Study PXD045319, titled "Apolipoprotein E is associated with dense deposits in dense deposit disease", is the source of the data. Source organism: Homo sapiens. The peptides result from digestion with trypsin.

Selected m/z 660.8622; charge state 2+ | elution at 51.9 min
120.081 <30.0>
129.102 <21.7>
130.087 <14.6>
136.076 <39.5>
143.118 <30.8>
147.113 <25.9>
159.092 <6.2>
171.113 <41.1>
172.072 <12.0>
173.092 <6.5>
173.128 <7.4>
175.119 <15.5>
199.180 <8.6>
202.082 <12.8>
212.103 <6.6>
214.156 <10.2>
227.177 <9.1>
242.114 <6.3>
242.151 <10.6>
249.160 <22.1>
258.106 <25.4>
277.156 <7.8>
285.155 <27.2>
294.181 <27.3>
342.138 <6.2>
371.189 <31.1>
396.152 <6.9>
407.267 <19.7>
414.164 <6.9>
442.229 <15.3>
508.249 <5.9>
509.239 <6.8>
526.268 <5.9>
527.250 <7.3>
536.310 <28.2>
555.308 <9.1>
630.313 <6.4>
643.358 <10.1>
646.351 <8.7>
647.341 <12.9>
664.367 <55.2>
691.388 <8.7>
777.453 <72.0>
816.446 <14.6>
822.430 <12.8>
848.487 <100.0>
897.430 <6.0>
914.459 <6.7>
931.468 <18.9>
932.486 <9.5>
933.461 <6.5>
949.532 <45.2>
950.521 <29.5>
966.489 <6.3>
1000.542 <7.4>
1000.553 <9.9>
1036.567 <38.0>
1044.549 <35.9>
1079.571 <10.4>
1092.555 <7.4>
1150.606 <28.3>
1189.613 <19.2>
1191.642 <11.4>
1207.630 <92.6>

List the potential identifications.
* IGNSTAIQELFK (prob. 99%)

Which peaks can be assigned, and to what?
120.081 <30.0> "imm F"
129.102 <21.7> "y1-H2O"
130.087 <14.6> "y1-NH3"
136.076 <39.5> "none"
143.118 <30.8> "a2"
147.113 <25.9> "y1"
159.092 <6.2> "none"
171.113 <41.1> "b2"
172.072 <12.0> "int(GN)"
173.092 <6.5> "int(TA)"
173.128 <7.4> "none"
175.119 <15.5> "none"
199.180 <8.6> "none"
202.082 <12.8> "int(NS)"
212.103 <6.6> "none"
214.156 <10.2> "int(IQ-CO)"
227.177 <9.1> "none"
242.114 <6.3> "none"
242.151 <10.6> "int(IQ)"
249.160 <22.1> "none"
258.106 <25.4> "int(QE)"
277.156 <7.8> "y2-NH3"
285.155 <27.2> "b3"
294.181 <27.3> "y2"
342.138 <6.2> "none"
371.189 <31.1> "int(IQE)"
396.152 <6.9> "none"
407.267 <19.7> "y3"
414.164 <6.9> "none"
442.229 <15.3> "int(AIQE)"
508.249 <5.9> "none"
509.239 <6.8> "none"
526.268 <5.9> "none"
527.250 <7.3> "b6-NH3"
536.310 <28.2> "y4"
555.308 <9.1> "none"
630.313 <6.4> "none"
643.358 <10.1> "none"
646.351 <8.7> "y5-H2O"
647.341 <12.9> "y5-NH3"
664.367 <55.2> "y5"
691.388 <8.7> "none"
777.453 <72.0> "y6"
816.446 <14.6> "none"
822.430 <12.8> "none"
848.487 <100.0> "y7"
897.430 <6.0> "b9-NH3"
914.459 <6.7> "b9"
931.468 <18.9> "none"
932.486 <9.5> "none"
933.461 <6.5> "none"
949.532 <45.2> "y8"
950.521 <29.5> "none"
966.489 <6.3> "none"
1000.542 <7.4> "none"
1000.553 <9.9> "none"
1036.567 <38.0> "y9"
1044.549 <35.9> "none"
1079.571 <10.4> "none"
1092.555 <7.4> "none"
1150.606 <28.3> "y10"
1189.613 <19.2> "y11-H2O"
1191.642 <11.4> "none"
1207.630 <92.6> "y11"

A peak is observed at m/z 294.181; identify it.
Peak m/z 294.181 -> y2: the last 2 residues (FK), charge 1+.

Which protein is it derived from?
Tubulin beta-3 chain (TUBB3, Q13509), residues 368 to 379 (other genes whose proteins hold it: 6).

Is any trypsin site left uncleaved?
Count: 0.